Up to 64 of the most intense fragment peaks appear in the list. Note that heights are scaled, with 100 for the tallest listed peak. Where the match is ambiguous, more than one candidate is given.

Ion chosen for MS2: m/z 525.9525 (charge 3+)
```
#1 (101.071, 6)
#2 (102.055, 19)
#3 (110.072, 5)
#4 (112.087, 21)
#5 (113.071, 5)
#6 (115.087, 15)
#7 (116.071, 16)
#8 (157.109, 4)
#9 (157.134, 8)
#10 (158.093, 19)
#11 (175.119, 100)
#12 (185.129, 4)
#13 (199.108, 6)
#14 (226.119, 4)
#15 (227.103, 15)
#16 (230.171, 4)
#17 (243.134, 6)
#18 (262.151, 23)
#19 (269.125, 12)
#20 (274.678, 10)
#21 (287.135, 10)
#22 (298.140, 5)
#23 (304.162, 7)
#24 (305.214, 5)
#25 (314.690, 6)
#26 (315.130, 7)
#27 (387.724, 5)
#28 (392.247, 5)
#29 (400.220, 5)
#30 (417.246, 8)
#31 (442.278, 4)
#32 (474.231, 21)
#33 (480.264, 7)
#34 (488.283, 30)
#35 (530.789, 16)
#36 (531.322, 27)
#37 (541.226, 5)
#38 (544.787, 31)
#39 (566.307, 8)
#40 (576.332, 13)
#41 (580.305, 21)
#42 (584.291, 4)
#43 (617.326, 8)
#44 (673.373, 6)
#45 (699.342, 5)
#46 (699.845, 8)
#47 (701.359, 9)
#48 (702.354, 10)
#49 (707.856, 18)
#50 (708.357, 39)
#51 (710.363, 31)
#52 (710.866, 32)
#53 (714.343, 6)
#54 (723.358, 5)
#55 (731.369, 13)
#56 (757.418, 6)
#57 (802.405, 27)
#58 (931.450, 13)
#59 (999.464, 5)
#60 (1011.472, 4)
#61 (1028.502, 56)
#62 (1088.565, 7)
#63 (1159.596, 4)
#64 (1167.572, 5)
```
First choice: [+304.2071]-SRPEANEALER [confident]
Modified residues: a TMTpro tag on the N-terminus
Elemental formula: C59[13C]7H111N19[15N]2O23
Calculated mass: 1574.8337 Da
Share of listed intensity explained: 63%
Protein: Chloride intracellular channel protein 4 (CLIC4, Q9Y696)
Organism: Homo sapiens
Specificity: one end was not made by the enzyme
Order taken from the database: none
Peak annotations:
102.06,imm(E)
112.09,imm(R-NH3)
157.11,y1-H2O
157.13,internal AL-CO
158.09,y1-NH3
175.12,y1
185.13,internal AL
199.11,internal PE-CO
227.10,internal PE
243.13,internal LE
274.68,b2++
287.14,y2-NH3
298.14,internal PEA
304.16,y2
305.21,cleaved tag
314.69,b3-NH3++
315.13,internal EAN
387.72,b4++
392.25,b1
400.22,y3-NH3
417.25,y3
480.26,b6++
488.28,y4
531.32,b2-NH3
541.23,internal PEANE
544.79,b7++
580.31,b8++
584.29,y10-NH3++
617.33,y5
714.34,y6-NH3
731.37,y6
757.42,b4-NH3
802.41,y7
931.45,y8
1011.47,y9-NH3
1028.50,y9
1088.57,b7
1159.60,b8
1167.57,y10-NH3

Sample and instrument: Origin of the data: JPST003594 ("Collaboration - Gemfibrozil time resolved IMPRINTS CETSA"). The sample was taken from Homo sapiens. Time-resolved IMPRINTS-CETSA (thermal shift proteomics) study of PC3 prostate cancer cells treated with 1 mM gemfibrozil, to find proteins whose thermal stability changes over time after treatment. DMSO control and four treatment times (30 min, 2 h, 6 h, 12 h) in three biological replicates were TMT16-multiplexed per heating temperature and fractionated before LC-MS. Sample details: strain: PC3; fraction: 18. Enzyme: trypsin. The measurements used Q Exactive as the mass spectrometer and HCD for fragmentation.